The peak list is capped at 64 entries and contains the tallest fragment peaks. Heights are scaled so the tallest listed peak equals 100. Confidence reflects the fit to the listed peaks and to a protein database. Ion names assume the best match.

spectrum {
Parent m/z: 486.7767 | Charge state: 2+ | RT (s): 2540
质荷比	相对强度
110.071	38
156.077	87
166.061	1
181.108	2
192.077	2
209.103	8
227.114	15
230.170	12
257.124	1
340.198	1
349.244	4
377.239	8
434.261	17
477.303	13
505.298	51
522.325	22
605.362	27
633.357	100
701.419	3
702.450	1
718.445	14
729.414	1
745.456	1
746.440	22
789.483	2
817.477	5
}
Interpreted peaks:
| m/z | ion |
|---|---|
| 156.077 | y1+ +H |
| 227.114 | y2+ +A |
| 340.198 | y3+ +L |
| 377.239 | b1+ +[TMT6plex]-F |
| 434.261 | b2+ +G |
| 505.298 | b3+ +A |
| 633.357 | b4+ +Q |
| 746.440 | b5+ +L |
| 817.477 | b6+ +A |
| 209.103 | y2-H2O+ |
| 729.414 | b5-NH3+ |
| 349.244 | a1+ |
| 477.303 | a3+ |
| 605.362 | a4+ |
| 718.445 | a5+ |
| 789.483 | a6+ |
| 257.124 | internal-GAQ |
| 110.071 | immonium H |
| 230.170 | intact tag |
Putative IDs:
#1 [TMT6plex]-FGAQLAH	99%
Elemental formula: C42[13C]4H70N11[15N]O11; Matched intensity: 93%; Backbone bonds with an ion: 6 of 6; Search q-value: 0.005; Protein's organism: Homo sapiens; Precursor neutral mass: 971.539 Da; Order not shown by the fragments: none

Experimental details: Organisms in this study: Homo sapiens and Mus musculus. Sample conditions: material: patient-derived xenograft tumor; clinical group: ER-positive breast cancer; fraction: 04. The proteins underwent trypsin digestion. Instrument: LTQ Orbitrap, HCD.